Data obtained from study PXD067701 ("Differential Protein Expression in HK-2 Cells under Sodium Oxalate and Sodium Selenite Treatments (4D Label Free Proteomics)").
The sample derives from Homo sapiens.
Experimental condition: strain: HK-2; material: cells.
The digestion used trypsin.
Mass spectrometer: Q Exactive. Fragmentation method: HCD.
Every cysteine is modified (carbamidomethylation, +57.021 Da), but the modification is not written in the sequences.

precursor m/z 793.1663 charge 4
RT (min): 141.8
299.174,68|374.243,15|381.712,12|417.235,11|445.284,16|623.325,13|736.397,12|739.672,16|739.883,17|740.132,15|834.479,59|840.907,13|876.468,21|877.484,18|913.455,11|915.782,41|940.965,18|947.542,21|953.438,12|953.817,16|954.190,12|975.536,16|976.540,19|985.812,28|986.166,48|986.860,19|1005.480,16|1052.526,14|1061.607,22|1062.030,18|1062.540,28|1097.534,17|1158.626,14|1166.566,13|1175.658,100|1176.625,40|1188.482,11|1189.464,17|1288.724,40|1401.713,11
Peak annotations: y14++ 840.91, y16++ +SL 940.97, y17++ +E 1005.48, y18++ +L 1062.03, y19++ +A 1097.53, y24+++ 915.78, y26+++ +PI 985.81, b9 976.54, b14-H2O++ 736.40, y18++ 13C 1062.54
Leading candidate: LTPISVLDHALESLDNLRPGDCIVCFSK [0.90]
Precursor error: +13.0 ppm | Explained intensity: 23% | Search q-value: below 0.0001 | From protein: ATP-dependent RNA helicase SUPV3L1, mitochondrial (SUPV3L1, Q8IYB8) | Position in protein: 348-375 | Species: Homo sapiens | Order taken from the database: L1-T2, P3-I4, S5-H9, S13-L14, D15-K28